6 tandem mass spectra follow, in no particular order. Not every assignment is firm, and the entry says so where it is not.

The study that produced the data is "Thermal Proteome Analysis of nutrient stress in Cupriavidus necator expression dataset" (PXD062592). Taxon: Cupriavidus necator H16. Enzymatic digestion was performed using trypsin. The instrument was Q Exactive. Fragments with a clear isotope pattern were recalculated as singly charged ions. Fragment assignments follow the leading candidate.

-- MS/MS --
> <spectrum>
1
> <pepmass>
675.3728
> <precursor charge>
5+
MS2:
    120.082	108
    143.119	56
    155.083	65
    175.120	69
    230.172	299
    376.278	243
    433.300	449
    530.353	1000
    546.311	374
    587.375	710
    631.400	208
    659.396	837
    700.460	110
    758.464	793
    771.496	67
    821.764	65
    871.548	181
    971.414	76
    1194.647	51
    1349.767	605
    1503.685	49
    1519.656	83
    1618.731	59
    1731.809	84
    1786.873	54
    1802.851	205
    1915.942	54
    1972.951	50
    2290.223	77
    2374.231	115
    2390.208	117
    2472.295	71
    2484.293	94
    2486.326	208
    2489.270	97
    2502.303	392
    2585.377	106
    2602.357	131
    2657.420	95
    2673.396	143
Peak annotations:
376.28 → y1 +K(tmt)
433.30 → y2 +G
530.35 → y3 +P
587.38 → y4 +G
700.46 → y5 +I
771.50 → y6 +A
2290.22 → y18
2502.30 → y20 +PD
546.31 → b4
659.40 → b5 +I
758.46 → b6 +V
871.55 → b7 +I
2390.21 → b19
2489.27 → b20 +V
2602.36 → b21 +L
2673.40 → b22 +A
2484.29 → y20-H2O
631.40 → a5
155.08 → internal GP
230.17 → cleaved tag
Possible identities:
1. (tmt)-TASGIVIPDNAAEK(tmt)PDQGEVLAIGPGK(tmt) with a potassium ion in place of a proton (+37.956 Da) (unlocalised) - 90%
Measured neutral mass: 3371.828 Da

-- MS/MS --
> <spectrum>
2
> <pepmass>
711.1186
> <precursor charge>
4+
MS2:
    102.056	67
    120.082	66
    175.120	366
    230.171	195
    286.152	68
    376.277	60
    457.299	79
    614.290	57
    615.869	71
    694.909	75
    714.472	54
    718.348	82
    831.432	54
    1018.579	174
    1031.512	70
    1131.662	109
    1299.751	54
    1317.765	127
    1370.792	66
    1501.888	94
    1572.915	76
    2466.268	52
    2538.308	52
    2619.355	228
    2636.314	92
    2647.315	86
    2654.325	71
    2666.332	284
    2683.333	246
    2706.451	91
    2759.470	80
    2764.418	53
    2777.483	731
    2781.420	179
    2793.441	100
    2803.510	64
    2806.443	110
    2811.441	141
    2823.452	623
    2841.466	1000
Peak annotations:
175.12 → y1 +R
718.35 → y7
831.43 → y8 +L
1018.58 → b5
1131.66 → b6 +L
615.87 → b7(2+) +V
1317.77 → b8 +S
694.91 → b9(2+) +A
1501.89 → b10 +I
1572.92 → b11 +A
2538.31 → b21
286.15 → y2-H2O
614.29 → y6-NH3
1299.75 → b8-H2O
1370.79 → b9-H2O
2841.47 → precursor
102.06 → immonium E
230.17 → cleaved tag
Possible identities:
1. (tmt)-MNK(tmt)GELVSAIAAEAELSNAAAER with a calcium ion in place of two protons (+37.947 Da) (unlocalised) - 90%
Measured neutral mass: 2840.445 Da

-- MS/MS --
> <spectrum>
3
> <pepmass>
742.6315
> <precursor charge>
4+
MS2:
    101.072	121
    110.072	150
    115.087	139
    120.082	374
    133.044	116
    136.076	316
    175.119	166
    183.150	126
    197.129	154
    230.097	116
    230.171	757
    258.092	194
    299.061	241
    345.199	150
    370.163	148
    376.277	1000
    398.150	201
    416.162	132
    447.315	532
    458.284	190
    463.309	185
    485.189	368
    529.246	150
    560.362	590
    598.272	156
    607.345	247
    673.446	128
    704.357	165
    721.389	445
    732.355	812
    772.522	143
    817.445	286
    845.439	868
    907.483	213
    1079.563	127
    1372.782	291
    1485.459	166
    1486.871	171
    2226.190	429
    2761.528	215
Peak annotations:
376.28 → y1 +K(tmt)
447.32 → y2 +A
607.35 → y3 +C(cam)
721.39 → y4 +N
907.48 → y6 +SV
1079.56 → y8 +TA
345.20 → b1 +(tmt)-N(deam)
458.28 → b2 +L
732.36 → b4 +C(cam)N
845.44 → b5 +I
704.36 → y4-NH3
817.45 → a5
230.10 → internal PC(cam)-CO
258.09 → internal PC(cam)
416.16 → internal PC(cam)SA
529.25 → internal PC(cam)SAL
133.04 → immonium C(cam)
230.17 → cleaved tag
Possible identities:
1. (tmt)-N(deam)LC(cam)NIPC(cam)SALLSSDITASVNC(cam)AK(tmt) - 90%
Modifications: a TMT 6/10/11-plex tag on the N-terminus, deamidation on N1, carbamidomethylation on C3, carbamidomethylation on C7, carbamidomethylation on C21 and a TMT 6/10/11-plex tag on K23; Molecular formula: C118[13C]8H213N31[15N]2O42S3; Measured neutral mass: 2966.497 Da; Residues whose order the peaks leave open: C3-N4, P6-I15, T16-A17, S18-V19

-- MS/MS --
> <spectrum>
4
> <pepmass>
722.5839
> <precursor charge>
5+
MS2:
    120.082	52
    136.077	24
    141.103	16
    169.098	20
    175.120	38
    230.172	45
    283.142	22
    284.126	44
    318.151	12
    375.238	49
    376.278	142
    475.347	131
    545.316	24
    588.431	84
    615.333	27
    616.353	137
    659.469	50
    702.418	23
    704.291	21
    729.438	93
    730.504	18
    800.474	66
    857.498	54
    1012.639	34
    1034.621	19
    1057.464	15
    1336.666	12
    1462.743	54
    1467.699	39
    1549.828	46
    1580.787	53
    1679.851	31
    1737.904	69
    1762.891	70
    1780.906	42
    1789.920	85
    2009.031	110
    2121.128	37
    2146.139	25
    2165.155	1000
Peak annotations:
376.28 → y1 +K(tmt)
475.35 → y2 +V
588.43 → y3 +L
659.47 → y4 +A
730.50 → y5 +A
1012.64 → y8 +PAN
545.32 → b3 +(tmt)-DVT
616.35 → b4 +A
729.44 → b5 +I
800.47 → b6 +A
857.50 → b7 +G
1336.67 → b12
1467.70 → b13 +M
1580.79 → b14 +L
1679.85 → b15 +V
1780.91 → b16 +T
1762.89 → b16-H2O
283.14 → internal PAN
284.13 → internal PAD
120.08 → immonium F
230.17 → cleaved tag
Possible identities:
1. (tmt)-DVTAIAGPSSEGMLVTLPADFSADPANAALVK(tmt) plus a sodium ion in place of a proton (+21.982 Da), site not determined - 90%
Measured neutral mass: 3607.883 Da

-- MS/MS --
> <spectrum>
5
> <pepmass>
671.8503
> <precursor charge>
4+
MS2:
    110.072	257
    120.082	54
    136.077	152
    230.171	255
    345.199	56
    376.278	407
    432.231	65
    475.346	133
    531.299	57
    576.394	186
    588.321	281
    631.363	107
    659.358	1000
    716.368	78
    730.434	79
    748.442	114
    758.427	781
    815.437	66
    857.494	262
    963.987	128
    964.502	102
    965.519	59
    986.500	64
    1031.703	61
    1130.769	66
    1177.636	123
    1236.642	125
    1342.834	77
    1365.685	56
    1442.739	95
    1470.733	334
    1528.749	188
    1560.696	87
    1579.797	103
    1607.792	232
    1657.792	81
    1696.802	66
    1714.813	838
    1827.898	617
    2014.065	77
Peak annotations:
376.28 → y1 +K(tmt)
475.35 → y2 +V
576.39 → y3 +T
748.44 → y5 +GD
1365.69 → y10
1528.75 → y11 +Y
1657.79 → y12 +E
1714.81 → y13 +G
1827.90 → y14 +L
963.99 → y15(2+) +V
345.20 → b1 +(tmt)-D
432.23 → b2 +S
531.30 → b3 +V
588.32 → b4 +G
659.36 → b5 +A
758.43 → b6 +V
857.49 → b7 +V
1470.73 → b12
1607.79 → b13 +H
730.43 → y5-H2O
1696.80 → y13-H2O
631.36 → a5
1442.74 → a12
1579.80 → a13
110.07 → immonium H
136.08 → immonium Y
230.17 → cleaved tag
Possible identities:
1. (tmt)-DSVGAVVLGEYEHISEGDTVK(tmt) plus a sodium ion in place of a proton (+21.982 Da), site not determined - 90%
Measured neutral mass: 2683.372 Da

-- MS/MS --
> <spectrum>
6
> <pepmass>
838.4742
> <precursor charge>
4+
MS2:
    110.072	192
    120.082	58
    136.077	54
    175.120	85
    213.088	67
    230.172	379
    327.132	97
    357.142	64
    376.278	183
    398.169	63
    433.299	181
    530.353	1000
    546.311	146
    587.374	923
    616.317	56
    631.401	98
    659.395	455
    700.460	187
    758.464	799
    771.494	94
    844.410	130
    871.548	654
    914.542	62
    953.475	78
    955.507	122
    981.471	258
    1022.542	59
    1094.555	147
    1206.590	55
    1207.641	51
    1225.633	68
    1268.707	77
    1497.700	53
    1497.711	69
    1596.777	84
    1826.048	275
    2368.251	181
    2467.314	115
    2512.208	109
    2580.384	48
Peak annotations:
376.28 → y1 +K(tmt)
433.30 → y2 +G
530.35 → y3 +P
587.37 → y4 +G
700.46 → y5 +I
771.49 → y6 +A
546.31 → b4
659.40 → b5 +I
758.46 → b6 +V
871.55 → b7 +I
1268.71 → b11
1826.05 → b14 +AEK(tmt)
2368.25 → b19
2467.31 → b20 +V
2580.38 → b21 +L
631.40 → a5
213.09 → internal PD
327.13 → internal PDN
357.14 → internal P(ox)DQ
398.17 → internal PDNA
230.17 → cleaved tag
Possible identities:
1. (tmt)-TASGIVIPDNAAEK(tmt)P(ox)DQGEVLAIGPGK(tmt) - 65%
Measured neutral mass: 3349.868 Da